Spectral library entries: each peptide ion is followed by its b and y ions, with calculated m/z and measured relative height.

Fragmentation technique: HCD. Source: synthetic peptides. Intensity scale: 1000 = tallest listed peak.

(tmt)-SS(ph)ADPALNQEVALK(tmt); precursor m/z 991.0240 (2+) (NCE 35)
317.202; 160 <b1>
376.276; 1000 <y1>
484.201; 60 <b2>
489.360; 260 <y2>
560.397; 320 <y3>
659.465; 190 <y4>
670.265; 450 <b4>
788.508; 90 <y5>
838.355; 40 <b6>
916.567; 70 <y6>
1030.609; 110 <y7>
1065.482; 20 <b8>
1143.693; 60 <y8>
1214.731; 20 <y9>
1311.783; 400 <y10>
1322.583; 20 <b10>
1426.810; 30 <y11>
1497.847; 20 <y12>
1605.772; 20 <b13>

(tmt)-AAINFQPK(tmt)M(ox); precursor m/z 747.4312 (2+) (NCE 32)
166.053; 20 <y1>
301.207; 390 <b1>
372.244; 580 <b2>
485.328; 490 <b3>
523.311; 20 <y2>
599.371; 490 <b4>
620.364; 550 <y3>
664.908; 650 <b8²⁺>
746.440; 470 <b5>
748.422; 90 <y4>
874.498; 1000 <b6>
895.491; 70 <y5>
971.551; 40 <b7>
1009.534; 140 <y6>
1122.618; 70 <y7>
1193.655; 60 <y8>

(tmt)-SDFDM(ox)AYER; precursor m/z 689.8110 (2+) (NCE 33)
175.119; 512 <y1>
304.162; 23 <y2>
317.202; 70 <b1>
432.229; 372 <b2>
467.225; 70 <y3>
538.262; 93 <y4>
579.298; 70 <b3>
685.297; 163 <y5>
694.325; 1000 <b4>
841.360; 93 <b5>
912.397; 140 <b6>
947.393; 47 <y7>
1075.460; 23 <b7>
1204.503; 70 <b8>

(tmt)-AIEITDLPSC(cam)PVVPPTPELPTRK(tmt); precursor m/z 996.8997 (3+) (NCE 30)
301.207; 30 <b1>
365.742; 10 <y4²⁺>
376.276; 30 <y1>
414.291; 30 <b2>
422.284; 30 <y5²⁺>
535.332; 20 <y7²⁺>
543.334; 60 <b3>
634.382; 20 <y9²⁺>
656.418; 50 <b4>
682.909; 1000 <y10²⁺>
730.477; 20 <y4>
732.443; 110 <y11²⁺>
757.466; 40 <b5>
830.503; 110 <y13²⁺>
843.561; 20 <y5>
872.493; 350 <b6>
910.519; 20 <y14²⁺>
985.577; 730 <b7>
1002.561; 110 <y16²⁺>
1059.103; 70 <y17²⁺>
1069.657; 60 <y7>
1082.630; 10 <b8>
1167.141; 20 <y19²⁺>
1169.661; 80 <b9>
1170.704; 40 <y8>
1223.682; 10 <y20²⁺>
1267.757; 110 <y9>
1288.204; 10 <y21²⁺>
1329.692; 180 <b10>
1364.810; 860 <y10>
1463.878; 50 <y11>
1525.813; 40 <b12>
1624.882; 90 <b13>
1660.000; 40 <y13>

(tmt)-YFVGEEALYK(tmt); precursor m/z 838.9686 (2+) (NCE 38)
376.276; 670 <y1>
393.234; 1000 <b1>
539.339; 610 <y2>
540.302; 830 <b2>
639.370; 410 <b3>
652.423; 280 <y3>
696.392; 180 <b4>
723.460; 260 <y4>
825.434; 290 <b5>
852.503; 210 <y5>
954.477; 400 <b6>
981.545; 80 <y6>
1025.514; 420 <b7>
1038.567; 430 <y7>
1137.635; 210 <y8>
1138.598; 320 <b8>
1284.704; 210 <y9>
1301.661; 70 <b9>

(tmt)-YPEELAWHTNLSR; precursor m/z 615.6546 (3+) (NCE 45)
175.119; 340 <y1>
262.151; 80 <y2>
364.196; 40 <y6²⁺>
375.235; 60 <y3>
393.234; 1000 <b1>
489.278; 160 <y4>
490.286; 70 <b2>
590.326; 430 <y5>
619.329; 510 <b3>
727.385; 260 <y6>
748.371; 890 <b4>
861.456; 250 <b5>
913.464; 90 <y7>
932.493; 140 <b6>
984.501; 50 <y8>
1097.585; 10 <y9>

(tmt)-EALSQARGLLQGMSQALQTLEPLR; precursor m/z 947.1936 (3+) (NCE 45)
175.119; 730 <y1>
288.203; 70 <y2>
359.213; 630 <b1>
385.256; 1000 <y3>
430.250; 380 <b2>
514.298; 120 <y4>
543.334; 440 <b3>
578.338; 90 <b9²⁺>
630.366; 240 <b4>
634.880; 100 <b10²⁺>
698.909; 90 <b11²⁺>
727.420; 350 <b12²⁺>
728.430; 210 <y6>
758.425; 230 <b5>
792.940; 280 <b13²⁺>
829.462; 180 <b6>
836.456; 140 <b14²⁺>
856.489; 140 <y7>
900.485; 330 <b15²⁺>
936.004; 230 <b16²⁺>
969.573; 200 <y8>
992.546; 100 <b17²⁺>
1040.610; 180 <y9>
1168.668; 80 <y10>
1255.700; 110 <y11>

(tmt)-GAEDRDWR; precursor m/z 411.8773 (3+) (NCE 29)
175.119; 150 <y1>
316.667; 220 <y4²⁺>
358.229; 140 <b2>
361.198; 900 <y2>
374.180; 510 <y5²⁺>
379.703; 40 <b5²⁺>
437.217; 1000 <b6²⁺>
476.225; 80 <y3>
487.271; 320 <b3>
530.256; 50 <b7²⁺>
602.298; 130 <b4>

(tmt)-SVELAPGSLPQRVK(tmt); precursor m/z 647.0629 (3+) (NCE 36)
317.202; 556 <b1>
376.276; 444 <y1>
416.271; 333 <b2>
428.782; 333 <y5²⁺>
475.344; 333 <y2>
545.313; 778 <b3>
605.877; 1000 <y9²⁺>
641.396; 667 <y10²⁺>
658.397; 556 <b4>
697.938; 333 <y11²⁺>
729.434; 1000 <b5>
732.922; 111 <b12²⁺>
762.459; 222 <y12²⁺>
811.993; 222 <y13²⁺>
856.557; 222 <y5>
883.509; 111 <b7>
970.541; 222 <b8>
1210.747; 556 <y9>
1281.784; 111 <y10>